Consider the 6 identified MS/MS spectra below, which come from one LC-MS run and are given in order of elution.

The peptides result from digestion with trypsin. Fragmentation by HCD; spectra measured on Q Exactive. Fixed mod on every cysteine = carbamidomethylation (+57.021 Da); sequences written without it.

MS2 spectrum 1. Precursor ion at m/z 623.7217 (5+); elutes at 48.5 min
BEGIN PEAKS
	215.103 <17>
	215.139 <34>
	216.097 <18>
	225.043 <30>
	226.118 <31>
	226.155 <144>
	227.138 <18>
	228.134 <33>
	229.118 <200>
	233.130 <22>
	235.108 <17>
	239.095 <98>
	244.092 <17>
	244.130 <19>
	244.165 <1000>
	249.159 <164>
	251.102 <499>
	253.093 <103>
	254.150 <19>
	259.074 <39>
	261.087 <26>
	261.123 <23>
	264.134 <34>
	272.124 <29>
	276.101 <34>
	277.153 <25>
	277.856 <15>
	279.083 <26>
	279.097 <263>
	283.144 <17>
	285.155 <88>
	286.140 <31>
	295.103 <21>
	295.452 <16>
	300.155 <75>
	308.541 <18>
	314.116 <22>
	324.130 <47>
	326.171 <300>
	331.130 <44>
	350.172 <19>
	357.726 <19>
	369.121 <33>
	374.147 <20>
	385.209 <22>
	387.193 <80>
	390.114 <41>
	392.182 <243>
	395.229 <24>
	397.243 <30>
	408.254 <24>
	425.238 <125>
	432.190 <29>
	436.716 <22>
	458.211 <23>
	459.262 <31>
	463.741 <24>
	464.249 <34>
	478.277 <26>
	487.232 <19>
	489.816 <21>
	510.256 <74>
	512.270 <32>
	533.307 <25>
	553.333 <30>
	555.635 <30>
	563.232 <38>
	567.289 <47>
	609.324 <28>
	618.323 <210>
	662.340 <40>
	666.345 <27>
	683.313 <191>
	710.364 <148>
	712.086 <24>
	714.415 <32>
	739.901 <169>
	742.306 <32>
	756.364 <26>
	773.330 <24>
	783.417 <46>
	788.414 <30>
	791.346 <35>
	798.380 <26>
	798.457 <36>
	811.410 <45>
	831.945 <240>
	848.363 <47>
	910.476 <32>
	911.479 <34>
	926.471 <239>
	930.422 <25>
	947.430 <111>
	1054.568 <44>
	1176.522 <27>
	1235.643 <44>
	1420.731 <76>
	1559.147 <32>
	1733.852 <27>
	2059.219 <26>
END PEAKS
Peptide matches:
1. GVQM[+15.9949]MLDGVIDYLPSPLDVKPYVAHDPK picked at isotope +1 - 0.90
2. GVQMM[+15.9949]LDGVIDYLPSPLDVKPYVAHDPK picked at isotope +1 - 0.10
Bonds covered: 13 of 27
Ion assignments for the leading candidate: 244.165 = y2, 326.171 = internal PLD, 392.182 = internal IDY, 831.945 = y15++, 926.471 = y8, 683.313 = internal PYVAHD, 739.901 = y13++, 226.155 = y2-H2O, 425.238 = internal PLDV, 947.430 = b9, 285.155 = b3, 510.256 = internal PSPLD, 324.130 = internal AHD, 848.363 = b8, 567.289 = y5, 783.417 = y14++, 811.410 = y7-H2O, 1054.568 = y9, 563.232 = b5, 791.346 = b7, 286.140 = internal LDG, 553.333 = internal PLDVK, 272.124 = internal DGV, 432.190 = b4, 609.324 = internal PSPLDV, 395.229 = internal LPSP, 463.741 = y8++, 773.330 = b7-H2O, 385.209 = internal LDGV, 227.138 = y2-NH3

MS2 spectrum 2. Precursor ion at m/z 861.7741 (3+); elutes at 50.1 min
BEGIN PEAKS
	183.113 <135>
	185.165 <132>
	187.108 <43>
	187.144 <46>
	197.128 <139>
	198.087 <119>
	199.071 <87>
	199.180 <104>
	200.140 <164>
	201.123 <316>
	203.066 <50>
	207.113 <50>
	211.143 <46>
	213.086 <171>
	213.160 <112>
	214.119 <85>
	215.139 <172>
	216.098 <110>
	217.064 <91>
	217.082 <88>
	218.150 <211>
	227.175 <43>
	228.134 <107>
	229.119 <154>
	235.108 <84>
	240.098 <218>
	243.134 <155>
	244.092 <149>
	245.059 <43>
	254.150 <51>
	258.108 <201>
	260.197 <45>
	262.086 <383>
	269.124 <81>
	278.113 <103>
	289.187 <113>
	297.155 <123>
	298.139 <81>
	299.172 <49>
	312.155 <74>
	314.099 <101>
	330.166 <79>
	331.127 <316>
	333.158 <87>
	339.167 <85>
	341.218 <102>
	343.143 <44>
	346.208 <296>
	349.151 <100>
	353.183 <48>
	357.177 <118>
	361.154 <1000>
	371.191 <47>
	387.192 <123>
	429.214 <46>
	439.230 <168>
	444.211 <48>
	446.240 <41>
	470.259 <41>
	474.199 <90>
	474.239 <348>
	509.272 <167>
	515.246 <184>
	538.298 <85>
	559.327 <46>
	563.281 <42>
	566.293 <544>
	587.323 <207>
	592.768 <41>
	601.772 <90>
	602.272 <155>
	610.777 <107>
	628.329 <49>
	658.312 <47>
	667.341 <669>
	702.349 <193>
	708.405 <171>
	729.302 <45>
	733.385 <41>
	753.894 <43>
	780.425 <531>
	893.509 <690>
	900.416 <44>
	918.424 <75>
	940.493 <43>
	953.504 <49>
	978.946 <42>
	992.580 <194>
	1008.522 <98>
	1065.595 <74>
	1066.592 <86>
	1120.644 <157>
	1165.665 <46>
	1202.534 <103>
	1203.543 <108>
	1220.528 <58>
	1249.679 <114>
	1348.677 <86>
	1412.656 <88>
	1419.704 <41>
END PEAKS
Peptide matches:
1. M[+15.9949]NILLDSDSQSLEQVIITGYGAAK picked at isotope +1 - 0.99
Bonds covered: 13 of 23
Ion assignments: 893.509 = y9, 667.341 = y7, 566.293 = y6, 780.425 = y8, 262.086 = b2, 331.127 = internal DSQ, 201.123 = y2-NH3, 346.208 = y4, 218.150 = y2, 992.580 = y10, 509.272 = y5, 200.140 = y2-H2O, 1120.644 = y11, 198.087 = b2-CH4SO, 357.177 = internal EQV, 1249.679 = y12, 289.187 = y3, 1203.543 = b11-H2O isotope, 1202.534 = b11-H2O, 278.113 = internal GYG, 341.218 = internal NIL, 349.151 = internal GYGA, 339.167 = internal EQV-H2O, 330.166 = internal SLE, 918.424 = b8, 312.155 = internal SLE-H2O, 353.183 = internal LEQ-H2O, 371.191 = internal LEQ, 900.416 = b8-H2O, 245.059 = b2-NH3, 470.259 = internal LEQV

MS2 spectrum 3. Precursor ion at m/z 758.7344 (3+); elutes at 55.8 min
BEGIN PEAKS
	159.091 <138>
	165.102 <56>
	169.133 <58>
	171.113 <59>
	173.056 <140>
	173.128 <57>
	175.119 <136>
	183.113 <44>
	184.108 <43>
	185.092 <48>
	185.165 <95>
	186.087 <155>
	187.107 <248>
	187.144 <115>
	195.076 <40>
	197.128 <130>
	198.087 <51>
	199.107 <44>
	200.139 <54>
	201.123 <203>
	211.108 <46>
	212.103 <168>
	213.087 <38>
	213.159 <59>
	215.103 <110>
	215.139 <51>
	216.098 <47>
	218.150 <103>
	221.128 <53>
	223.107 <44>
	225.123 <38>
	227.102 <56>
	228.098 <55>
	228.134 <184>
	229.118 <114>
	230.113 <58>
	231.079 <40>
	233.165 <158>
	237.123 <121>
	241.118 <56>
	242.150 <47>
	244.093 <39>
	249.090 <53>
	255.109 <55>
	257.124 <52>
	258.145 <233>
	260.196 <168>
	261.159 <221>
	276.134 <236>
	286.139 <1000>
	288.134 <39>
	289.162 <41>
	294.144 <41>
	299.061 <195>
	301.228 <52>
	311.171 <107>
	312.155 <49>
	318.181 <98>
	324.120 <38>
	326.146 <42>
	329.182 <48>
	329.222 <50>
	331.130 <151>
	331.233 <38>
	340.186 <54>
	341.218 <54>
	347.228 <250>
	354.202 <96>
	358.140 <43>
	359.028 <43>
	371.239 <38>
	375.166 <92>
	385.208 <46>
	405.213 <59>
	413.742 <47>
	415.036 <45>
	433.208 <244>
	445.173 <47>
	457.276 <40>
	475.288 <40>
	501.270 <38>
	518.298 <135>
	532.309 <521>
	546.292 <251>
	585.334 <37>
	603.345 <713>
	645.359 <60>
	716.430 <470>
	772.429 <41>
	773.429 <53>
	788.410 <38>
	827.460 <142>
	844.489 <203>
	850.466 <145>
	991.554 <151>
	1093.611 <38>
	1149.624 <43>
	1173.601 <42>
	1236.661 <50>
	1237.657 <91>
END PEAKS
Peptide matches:
1. DGLFLVQTYSGTFQLAGQSLK picked at isotope +1 - 0.99
Bonds covered: 15 of 20
Ion assignments: 286.139 = b3, 603.345 = y6, 532.309 = y5, 716.430 = y7, 546.292 = b5, 347.228 = y3, 433.208 = b4, 276.134 = internal FQ, 258.145 = a3, 261.159 = internal LF, 201.123 = internal SL, 844.489 = y8, 228.134 = internal VQ, 212.103 = internal QT-H2O, 260.196 = y2, 233.165 = internal LF-CO, 186.087 = internal GQ, 991.554 = y9, 827.460 = y8-NH3, 173.056 = b2, 518.298 = a5, 311.171 = internal VQT-H2O, 318.181 = internal GLF, 185.165 = internal LV-CO, 1237.657 = y12 isotope, 645.359 = b6, 213.159 = internal LV, 405.213 = a4, 171.113 = internal GL, 230.113 = internal QT, 173.128 = internal SL-CO, 200.139 = internal VQ-CO, 341.218 = internal LVQ, 257.124 = internal AGQ, 198.087 = internal QS-H2O, 1236.661 = y12, 329.222 = y3-H2O, 329.182 = internal VQT, 242.150 = internal QL, 413.742 = y8-H2O++, 216.098 = internal QS, 183.113 = internal SL-H2O, 1149.624 = y11, 457.276 = y4-H2O, 475.288 = y4, 585.334 = y6-H2O

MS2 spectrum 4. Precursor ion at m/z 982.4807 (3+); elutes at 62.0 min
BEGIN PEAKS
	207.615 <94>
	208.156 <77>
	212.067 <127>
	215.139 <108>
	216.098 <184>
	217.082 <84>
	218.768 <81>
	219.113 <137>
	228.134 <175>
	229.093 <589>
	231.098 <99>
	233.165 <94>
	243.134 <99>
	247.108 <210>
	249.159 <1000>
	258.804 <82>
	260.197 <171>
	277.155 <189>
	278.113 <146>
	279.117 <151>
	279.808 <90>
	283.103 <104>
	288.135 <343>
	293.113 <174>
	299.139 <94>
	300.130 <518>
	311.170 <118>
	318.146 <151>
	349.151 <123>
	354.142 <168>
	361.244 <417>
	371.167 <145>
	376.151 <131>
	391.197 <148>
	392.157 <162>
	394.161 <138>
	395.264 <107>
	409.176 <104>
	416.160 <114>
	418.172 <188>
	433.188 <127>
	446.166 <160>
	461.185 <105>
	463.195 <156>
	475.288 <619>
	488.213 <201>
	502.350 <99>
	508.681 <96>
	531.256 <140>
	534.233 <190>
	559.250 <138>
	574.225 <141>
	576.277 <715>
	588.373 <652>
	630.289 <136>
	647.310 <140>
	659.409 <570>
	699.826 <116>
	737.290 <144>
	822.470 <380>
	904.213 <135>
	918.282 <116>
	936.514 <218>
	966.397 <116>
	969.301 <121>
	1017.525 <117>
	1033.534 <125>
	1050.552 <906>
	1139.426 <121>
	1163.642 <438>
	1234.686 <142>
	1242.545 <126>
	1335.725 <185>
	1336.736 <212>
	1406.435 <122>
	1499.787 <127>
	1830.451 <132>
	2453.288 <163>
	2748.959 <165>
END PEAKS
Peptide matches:
1. YINNAAGYYETWYTALNNYALNTLK picked at isotope +1 - 0.99
Bonds covered: 15 of 24
Ion assignments: 249.159 = a2, 1050.552 = y9, 576.277 = b5, 588.373 = y5, 475.288 = y4, 229.093 = internal NN, 659.409 = y6, 300.130 = internal NNA, 1163.642 = y10, 361.244 = y3, 822.470 = y7, 288.135 = internal TW, 936.514 = y8, 1336.736 = y12 isotope, 488.213 = b4-NH3, 277.155 = b2, 1335.725 = y12, 216.098 = internal NT, 228.134 = internal IN, 293.113 = internal YE, 260.197 = y2, 392.157 = internal NNY, 463.195 = internal NNYA, 391.197 = b3, 278.113 = internal NY, 371.167 = internal NNAA, 1234.686 = y11, 647.310 = b6, 394.161 = internal YET, 559.250 = b5-NH3, 630.289 = b6-NH3, 376.151 = internal YET-H2O, 1242.545 = b11-H2O, 1033.534 = y9-NH3, 349.151 = internal NYA, 215.139 = internal TL, 231.098 = internal ET

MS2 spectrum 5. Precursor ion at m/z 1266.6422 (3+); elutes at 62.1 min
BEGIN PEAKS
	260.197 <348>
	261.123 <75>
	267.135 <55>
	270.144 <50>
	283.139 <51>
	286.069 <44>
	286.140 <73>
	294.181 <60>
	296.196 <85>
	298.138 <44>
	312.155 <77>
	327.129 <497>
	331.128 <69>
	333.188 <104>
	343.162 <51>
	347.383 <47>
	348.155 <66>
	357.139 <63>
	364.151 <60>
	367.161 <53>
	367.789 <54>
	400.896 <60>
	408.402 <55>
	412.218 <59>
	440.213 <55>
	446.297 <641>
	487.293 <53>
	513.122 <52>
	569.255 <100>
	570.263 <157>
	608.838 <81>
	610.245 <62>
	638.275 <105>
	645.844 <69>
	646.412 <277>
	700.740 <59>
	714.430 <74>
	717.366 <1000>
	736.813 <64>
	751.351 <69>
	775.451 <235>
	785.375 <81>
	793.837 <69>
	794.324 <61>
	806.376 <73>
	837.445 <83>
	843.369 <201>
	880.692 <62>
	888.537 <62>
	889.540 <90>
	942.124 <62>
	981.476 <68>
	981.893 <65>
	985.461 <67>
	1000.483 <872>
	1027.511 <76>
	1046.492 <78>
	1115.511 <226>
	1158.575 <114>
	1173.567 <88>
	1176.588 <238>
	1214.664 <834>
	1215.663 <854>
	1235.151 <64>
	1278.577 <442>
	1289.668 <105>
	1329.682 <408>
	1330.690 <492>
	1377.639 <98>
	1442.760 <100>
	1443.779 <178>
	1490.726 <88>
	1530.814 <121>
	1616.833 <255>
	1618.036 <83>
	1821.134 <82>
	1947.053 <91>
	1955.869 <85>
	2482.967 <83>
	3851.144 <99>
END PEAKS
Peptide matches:
1. GVGTLNSSSPYILIDGVESGTMSSLDPNDIESISVLK picked at isotope +3 - 0.90
Bonds covered: 11 of 36
Ion assignments: 1215.663 = y11 isotope, 1214.664 = y11, 446.297 = y4, 327.129 = internal DPN, 1330.690 = y12 isotope, 1329.682 = y12, 260.197 = y2, 646.412 = y6, 1616.833 = y15, 1176.588 = b12, 775.451 = y7, 570.263 = internal PNDIE isotope, 1158.575 = b12-H2O, 1289.668 = b13, 569.255 = internal PNDIE, 1442.760 = y13, 889.540 = y8 isotope, 785.375 = b9-H2O, 286.140 = internal IDG, 348.155 = internal SPY, 888.537 = y8, 440.213 = internal LDPN, 487.293 = internal PYIL, 343.162 = internal NDI

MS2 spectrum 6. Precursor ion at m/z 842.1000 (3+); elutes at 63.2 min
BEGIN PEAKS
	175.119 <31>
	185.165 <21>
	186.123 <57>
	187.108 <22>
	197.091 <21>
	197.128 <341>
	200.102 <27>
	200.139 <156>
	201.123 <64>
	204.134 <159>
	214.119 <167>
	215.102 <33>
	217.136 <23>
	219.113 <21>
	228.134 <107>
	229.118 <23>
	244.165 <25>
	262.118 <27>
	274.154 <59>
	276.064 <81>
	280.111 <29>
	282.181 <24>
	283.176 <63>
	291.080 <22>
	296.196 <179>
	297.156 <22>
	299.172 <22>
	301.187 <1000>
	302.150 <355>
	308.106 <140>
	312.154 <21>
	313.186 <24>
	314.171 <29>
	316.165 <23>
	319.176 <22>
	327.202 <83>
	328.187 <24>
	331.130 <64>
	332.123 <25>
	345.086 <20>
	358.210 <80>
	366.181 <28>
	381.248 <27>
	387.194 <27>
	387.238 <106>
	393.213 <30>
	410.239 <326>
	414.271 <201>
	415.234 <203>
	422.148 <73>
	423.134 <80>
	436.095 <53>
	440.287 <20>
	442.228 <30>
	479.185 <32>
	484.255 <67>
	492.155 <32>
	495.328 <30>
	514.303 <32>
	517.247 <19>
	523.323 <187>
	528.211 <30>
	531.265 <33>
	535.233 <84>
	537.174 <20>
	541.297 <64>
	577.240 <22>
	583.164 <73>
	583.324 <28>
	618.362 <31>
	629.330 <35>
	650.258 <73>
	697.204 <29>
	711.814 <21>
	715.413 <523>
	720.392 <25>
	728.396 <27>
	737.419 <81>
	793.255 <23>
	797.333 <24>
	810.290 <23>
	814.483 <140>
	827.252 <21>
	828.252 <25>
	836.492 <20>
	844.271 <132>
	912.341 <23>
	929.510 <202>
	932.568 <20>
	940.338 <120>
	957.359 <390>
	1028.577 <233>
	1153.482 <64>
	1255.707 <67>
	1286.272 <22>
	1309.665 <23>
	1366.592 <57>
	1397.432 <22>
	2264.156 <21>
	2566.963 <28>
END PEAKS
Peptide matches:
1. FCDCFNIPVLNIVDVPGFLPGK picked at isotope +3 - 0.99
Bonds covered: 15 of 21
Ion assignments: 301.187 = y3, 715.413 = y7, 957.359 = b7, 302.150 = internal PGF, 197.128 = internal PV, 1028.577 = y10, 415.234 = internal PGFL, 929.510 = y9, 414.271 = y4, 204.134 = y2, 200.139 = internal NI-CO, 308.106 = b2, 814.483 = y8, 844.271 = b6, 940.338 = b7-NH3, 228.134 = internal NI, 535.233 = internal CFNI, 327.202 = internal VLN, 276.064 = internal CD, 358.210 = y7++, 423.134 = b3, 422.148 = internal CFN, 583.164 = b4, 1255.707 = y12, 1153.482 = b9, 283.176 = y3-H2O, 186.123 = y2-H2O, 436.095 = internal CDC, 215.102 = internal VD, 618.362 = y6, 442.228 = internal NIVD, 314.171 = internal VDV, 280.111 = a2, 262.118 = internal FN, 828.252 = b6-NH3 isotope, 328.187 = internal IVD, 187.108 = y2-NH3, 312.154 = internal DVP, 827.252 = b6-NH3, 537.174 = internal DCFN, 440.287 = internal VLNI